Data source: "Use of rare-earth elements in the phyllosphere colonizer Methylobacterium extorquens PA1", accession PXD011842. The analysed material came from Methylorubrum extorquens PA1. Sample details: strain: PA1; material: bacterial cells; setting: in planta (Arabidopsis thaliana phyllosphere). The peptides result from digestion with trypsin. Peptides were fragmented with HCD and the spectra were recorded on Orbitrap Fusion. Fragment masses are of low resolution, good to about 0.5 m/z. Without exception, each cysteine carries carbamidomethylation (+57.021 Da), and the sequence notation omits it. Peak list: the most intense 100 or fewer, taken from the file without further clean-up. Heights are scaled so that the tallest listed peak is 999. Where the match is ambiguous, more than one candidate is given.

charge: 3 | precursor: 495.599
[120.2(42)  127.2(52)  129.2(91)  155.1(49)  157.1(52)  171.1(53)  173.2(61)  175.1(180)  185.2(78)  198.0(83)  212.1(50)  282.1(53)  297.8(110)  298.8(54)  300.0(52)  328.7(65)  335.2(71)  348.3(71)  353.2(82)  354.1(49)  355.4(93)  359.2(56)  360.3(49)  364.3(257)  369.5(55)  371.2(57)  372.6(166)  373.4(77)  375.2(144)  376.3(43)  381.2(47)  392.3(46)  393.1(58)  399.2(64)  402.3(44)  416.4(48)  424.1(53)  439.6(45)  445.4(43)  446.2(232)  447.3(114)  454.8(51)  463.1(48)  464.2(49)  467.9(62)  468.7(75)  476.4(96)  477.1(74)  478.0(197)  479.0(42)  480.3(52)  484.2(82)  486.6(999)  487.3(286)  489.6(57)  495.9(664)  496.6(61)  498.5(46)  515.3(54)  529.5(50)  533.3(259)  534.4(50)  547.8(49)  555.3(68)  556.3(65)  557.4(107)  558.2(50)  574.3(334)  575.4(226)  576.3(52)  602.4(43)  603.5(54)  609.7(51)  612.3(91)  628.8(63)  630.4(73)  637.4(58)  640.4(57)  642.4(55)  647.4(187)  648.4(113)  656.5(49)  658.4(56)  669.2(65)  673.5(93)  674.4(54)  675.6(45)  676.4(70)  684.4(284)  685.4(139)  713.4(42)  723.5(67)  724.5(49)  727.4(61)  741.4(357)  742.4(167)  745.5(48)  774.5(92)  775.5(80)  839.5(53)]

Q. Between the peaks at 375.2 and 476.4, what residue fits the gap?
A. Gap 101.2: threonine (T), residue mass 101.0.

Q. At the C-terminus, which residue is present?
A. Arginine, i.e. R.

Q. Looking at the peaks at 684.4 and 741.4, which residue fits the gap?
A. Delta = 57.0; match: glycine (G) (residue mass 57.0).

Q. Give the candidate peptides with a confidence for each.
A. {"VLRDAEGPNGTTVR": "very high"}

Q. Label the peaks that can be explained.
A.
y(1) 175.1
y(3) 375.2
y(3) isotope 376.3
y(4) 476.4
b(4) 484.2
y(5)-H2O 515.3
y(5) 533.3
y(5) isotope 534.4
b(5) 555.3
y(6) 647.4
b(6) 684.4
b(6) isotope 685.4
b(7) 741.4
b(7) isotope 742.4

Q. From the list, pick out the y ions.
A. y1, y3, y4, y5 and y6.

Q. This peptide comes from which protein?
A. Type II toxin-antitoxin system RatA family toxin (KEC54_15720, A0AAX3W972), residues 39 to 52 (shared; other genes: 2).

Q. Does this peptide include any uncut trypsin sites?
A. 1 in total, after R3.